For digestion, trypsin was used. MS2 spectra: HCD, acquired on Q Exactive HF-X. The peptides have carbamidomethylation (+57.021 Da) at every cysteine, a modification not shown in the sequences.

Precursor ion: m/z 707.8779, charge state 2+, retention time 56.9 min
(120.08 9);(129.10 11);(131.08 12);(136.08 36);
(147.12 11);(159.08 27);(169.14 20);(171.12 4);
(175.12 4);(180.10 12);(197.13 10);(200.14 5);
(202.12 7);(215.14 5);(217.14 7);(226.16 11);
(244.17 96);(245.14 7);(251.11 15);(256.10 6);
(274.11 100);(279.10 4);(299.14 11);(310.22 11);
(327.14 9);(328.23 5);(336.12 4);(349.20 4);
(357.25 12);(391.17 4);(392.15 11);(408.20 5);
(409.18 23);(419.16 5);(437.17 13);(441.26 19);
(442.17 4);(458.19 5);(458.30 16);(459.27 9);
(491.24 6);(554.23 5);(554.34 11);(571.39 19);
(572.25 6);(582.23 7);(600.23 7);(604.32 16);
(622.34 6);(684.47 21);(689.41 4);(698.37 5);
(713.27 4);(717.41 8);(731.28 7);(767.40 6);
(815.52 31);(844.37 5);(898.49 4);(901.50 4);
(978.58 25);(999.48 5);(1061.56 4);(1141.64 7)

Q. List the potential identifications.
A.
1. TGDYYMIITIPK: 99%

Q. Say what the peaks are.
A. 129.10 = y1-H2O, 131.08 = a2, 136.08 = immonium Y, 147.12 = y1, 159.08 = b2, 197.13 = int(IT-H2O), 215.14 = int(IT), 217.14 = int(MI-CO), 226.16 = y2-H2O, 244.17 = y2, 245.14 = int(MI), 251.11 = int(DY-CO), 256.10 = b3-H2O, 274.11 = b3, 279.10 = int(DY), 299.14 = int(YY-CO), 310.22 = int(IIT-H2O), 327.14 = int(YY), 328.23 = int(IIT), 336.12 = int(GDY), 357.25 = y3, 408.20 = int(YMI), 409.18 = a4, 419.16 = b4-H2O, 437.17 = b4, 442.17 = int(DYY), 458.30 = y4, 459.27 = int(MIIT), 571.39 = y5, 582.23 = b5-H2O, 600.23 = b5, 684.47 = y6, 713.27 = b6-H2O, 731.28 = b6, 815.52 = y7, 844.37 = b7, 978.58 = y8, 1141.64 = y9

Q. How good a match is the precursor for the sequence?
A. The m/z calculates to 707.8680, so the error is +14.0 ppm.

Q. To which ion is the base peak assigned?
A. Assignment for m/z 274.11: b3, i.e. the first 3 residues (TGD), charge 1+.